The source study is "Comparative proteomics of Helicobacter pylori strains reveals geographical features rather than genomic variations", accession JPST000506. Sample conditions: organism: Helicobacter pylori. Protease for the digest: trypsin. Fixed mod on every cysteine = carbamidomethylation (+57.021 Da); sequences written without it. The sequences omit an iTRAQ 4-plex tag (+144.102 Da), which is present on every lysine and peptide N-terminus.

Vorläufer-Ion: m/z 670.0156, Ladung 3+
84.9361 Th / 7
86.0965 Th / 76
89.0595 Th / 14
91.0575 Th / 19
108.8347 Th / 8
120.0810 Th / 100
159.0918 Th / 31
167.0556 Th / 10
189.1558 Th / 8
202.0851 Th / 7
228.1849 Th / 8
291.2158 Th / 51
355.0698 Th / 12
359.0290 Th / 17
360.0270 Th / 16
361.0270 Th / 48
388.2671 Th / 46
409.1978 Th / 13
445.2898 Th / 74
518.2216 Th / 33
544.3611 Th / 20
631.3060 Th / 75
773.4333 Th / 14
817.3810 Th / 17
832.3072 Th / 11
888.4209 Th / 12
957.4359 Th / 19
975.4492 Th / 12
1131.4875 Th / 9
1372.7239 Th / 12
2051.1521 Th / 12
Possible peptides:
  EDELWASFLNDVGPK (99%)
Monoisotopic mass: 2007.0193 Da
Precursor error: +2.8 ppm
Explained intensity: 71%
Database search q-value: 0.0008
Order not shown by the fragments: E1-E3, F8-L9, N10-D11
Assigned peaks: immonium L/I = 86.0965 | immonium F = 120.0810 | immonium W = 159.0918 | y1 = 291.2158 | y2 = 388.2671 | y3 = 445.2898 | b3 = 518.2216 | y4 = 544.3611 | b4 = 631.3060 | y6 = 773.4333 | b5 = 817.3810 | b6 = 888.4209 | b7-H2O = 957.4359 | b7 = 975.4492